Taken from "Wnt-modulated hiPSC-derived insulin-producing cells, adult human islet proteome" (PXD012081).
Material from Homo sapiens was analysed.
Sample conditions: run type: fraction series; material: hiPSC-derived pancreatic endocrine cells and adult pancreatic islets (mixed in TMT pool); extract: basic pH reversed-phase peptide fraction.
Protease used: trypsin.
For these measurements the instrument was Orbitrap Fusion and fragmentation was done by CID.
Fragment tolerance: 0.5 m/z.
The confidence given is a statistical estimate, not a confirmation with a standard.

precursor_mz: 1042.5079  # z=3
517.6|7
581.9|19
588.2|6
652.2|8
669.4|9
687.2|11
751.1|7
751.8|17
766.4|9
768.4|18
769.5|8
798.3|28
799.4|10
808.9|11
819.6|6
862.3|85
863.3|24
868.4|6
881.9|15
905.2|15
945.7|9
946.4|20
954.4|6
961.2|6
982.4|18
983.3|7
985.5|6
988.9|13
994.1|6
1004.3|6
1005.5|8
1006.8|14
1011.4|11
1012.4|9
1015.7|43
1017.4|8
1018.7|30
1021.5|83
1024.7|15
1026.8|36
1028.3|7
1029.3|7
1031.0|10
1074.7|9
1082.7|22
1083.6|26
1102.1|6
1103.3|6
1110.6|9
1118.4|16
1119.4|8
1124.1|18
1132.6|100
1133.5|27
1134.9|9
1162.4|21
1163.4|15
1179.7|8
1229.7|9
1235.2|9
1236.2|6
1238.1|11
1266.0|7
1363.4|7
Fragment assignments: 581.9: b7++, 652.2: y6, 669.4: b3, 768.4: b4, 769.5: b4 isotope, 819.6: y21+++, 862.3: y8, 863.3: y8 isotope, 868.4: y15-H2O++, 881.9: b12++, 905.2: b5, 961.2: y9, 982.4: y17++, 1082.7: b15++, 1132.6: b16++, 1162.4: b7, 1163.4: b7 isotope, 1179.7: y20++, 1235.2: y11, 1236.2: y11 isotope, 1266.0: b19++, 1363.4: y12
Best hit: [TMT6plex]-YYLVHQEPLENFQC[Carbamidomethyl]NVPLGM[Oxidation]ESGR - 99%
Precursor error: +2.2 ppm
Share of listed intensity explained: 41%
Bond coverage: 10 of 23
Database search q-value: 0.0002
Protein: Neuropilin-2 (NRP2, O60462)
Position in protein: 264-287
Species: Homo sapiens
Measured neutral mass: 3124.502 Da
Stretches of unproven order: Y1-L3, Q6-E7, P8-F12, C14-N15, P17-L18, M20-R24